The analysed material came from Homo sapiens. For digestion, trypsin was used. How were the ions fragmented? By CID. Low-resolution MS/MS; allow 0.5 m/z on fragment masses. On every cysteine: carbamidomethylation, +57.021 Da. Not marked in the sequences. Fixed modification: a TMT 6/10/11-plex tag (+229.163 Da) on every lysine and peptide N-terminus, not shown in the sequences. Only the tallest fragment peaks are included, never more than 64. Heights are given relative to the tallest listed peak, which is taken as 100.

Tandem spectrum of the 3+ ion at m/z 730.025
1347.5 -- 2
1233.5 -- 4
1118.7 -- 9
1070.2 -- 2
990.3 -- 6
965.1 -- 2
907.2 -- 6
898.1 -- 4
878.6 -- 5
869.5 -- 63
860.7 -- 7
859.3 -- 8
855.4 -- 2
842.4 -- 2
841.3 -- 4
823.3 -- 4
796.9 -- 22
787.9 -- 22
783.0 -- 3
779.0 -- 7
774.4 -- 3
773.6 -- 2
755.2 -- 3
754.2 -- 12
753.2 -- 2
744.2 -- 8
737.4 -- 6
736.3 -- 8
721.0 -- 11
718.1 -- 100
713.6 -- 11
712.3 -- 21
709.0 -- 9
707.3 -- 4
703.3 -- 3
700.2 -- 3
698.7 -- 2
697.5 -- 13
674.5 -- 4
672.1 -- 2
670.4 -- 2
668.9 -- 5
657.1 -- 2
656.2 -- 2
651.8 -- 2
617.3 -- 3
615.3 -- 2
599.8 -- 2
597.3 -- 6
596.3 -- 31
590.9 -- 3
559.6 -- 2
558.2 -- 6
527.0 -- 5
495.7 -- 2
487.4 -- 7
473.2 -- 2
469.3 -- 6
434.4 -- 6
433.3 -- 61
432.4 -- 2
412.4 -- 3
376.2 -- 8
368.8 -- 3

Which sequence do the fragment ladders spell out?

With a charge of 3+, the precursor at m/z 730.025 amounts to 2187.053 Da as a neutral molecule.

y ions: C-terminus first, starting mass water plus a proton (19.018):
y1 376.2: +357.2 = K(+229.16)
y2 433.3: +57.1 = G
y3 596.3: +163.0 = Y
y4 697.5: +101.2 = T
y5 754.2: +56.7 = G
Step from the last y ion to MH+: 1433.9 = an unread stretch

Stepping through the b ions from the N-terminus, beginning from a proton (1.007):
b? 558.2: +557.2 = an unread stretch
b? 615.3: +57.1 = G
b? 744.2: +128.9 = E
b? 859.3: +115.1 = D
b? 990.3: +131.0 = M
b? 1118.7: +128.4 = Q
b? 1233.5: +114.8 = D
b? 1347.5: +114.0 = N

From b 1347.5, y 754.2 and the neutral mass: 87.4 = S

These steps get as far as [557.2]GEDMQDNSGTYGK, leaving the gaps open.

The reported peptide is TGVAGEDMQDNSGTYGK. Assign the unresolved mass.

[+229.1629]-TGVA weighs 557.338, for the gap of 557.2.
Peptide mass: 2187.052 Da (calculated).

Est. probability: 0.99
Peaks accounted for: b12²⁺ = 718.1, b15-H2O²⁺ = 869.5, y2 = 433.3, y3 = 596.3, b14²⁺ = 796.9, y4 = 697.5, y5 = 754.2, b12-H2O²⁺ = 709.0, b9 = 1118.7, y5-H2O = 736.3, b6 = 744.2, b7 = 859.3, y1 = 376.2, b4 = 558.2, y2 isotope = 434.4, b8 = 990.3, b15²⁺ = 878.6, b10 = 1233.5, y6-H2O = 823.3, y5 isotope = 755.2, b10²⁺ = 617.3, y9²⁺ = 599.8, b8²⁺ = 495.7, b11 = 1347.5, b5 = 615.3